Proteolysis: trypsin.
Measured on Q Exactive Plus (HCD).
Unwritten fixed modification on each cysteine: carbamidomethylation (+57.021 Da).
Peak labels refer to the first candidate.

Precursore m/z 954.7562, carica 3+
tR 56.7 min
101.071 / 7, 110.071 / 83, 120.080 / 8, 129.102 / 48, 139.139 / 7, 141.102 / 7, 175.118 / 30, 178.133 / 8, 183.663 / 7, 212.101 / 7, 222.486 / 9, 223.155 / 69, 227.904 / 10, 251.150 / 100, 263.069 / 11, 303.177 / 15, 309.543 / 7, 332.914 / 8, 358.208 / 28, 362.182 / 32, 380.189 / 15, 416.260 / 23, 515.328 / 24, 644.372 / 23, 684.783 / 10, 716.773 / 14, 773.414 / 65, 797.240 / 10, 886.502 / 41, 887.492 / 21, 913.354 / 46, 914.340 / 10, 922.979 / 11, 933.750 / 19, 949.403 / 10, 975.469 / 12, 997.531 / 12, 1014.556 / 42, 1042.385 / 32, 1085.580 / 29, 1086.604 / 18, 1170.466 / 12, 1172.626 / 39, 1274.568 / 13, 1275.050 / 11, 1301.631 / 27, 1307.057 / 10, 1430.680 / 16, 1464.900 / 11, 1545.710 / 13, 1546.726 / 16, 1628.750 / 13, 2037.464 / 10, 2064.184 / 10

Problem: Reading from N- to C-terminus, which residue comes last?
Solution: Arginine, R.

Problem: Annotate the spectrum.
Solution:
175.118: y1+ +R
303.177: y2+ +Q
416.260: y3+ +L
515.328: y4+ +V
644.372: y5+ +E
773.414: y6+ +E
886.502: y7+ +I
1014.556: y8+ +Q
1085.580: y9+ +A
1172.626: y10+ +S
975.469: y16++
251.150: b2+ +HL
380.189: b3+ +E
913.354: b8+
1042.385: b9+ +E
716.773: b12++ +KM[Oxidation]D
997.531: y8-NH3+
362.182: b3-H2O+
223.155: a2+
263.069: M[Oxidation]D internal
101.071: Q immonium
110.071: H immonium

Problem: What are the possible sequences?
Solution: HLESSDEDEKM[Oxidation]DEESAQIEEVLQR
How sure: high
Other candidates: none close

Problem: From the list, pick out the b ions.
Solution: b2, b3, b8, b9 and b12.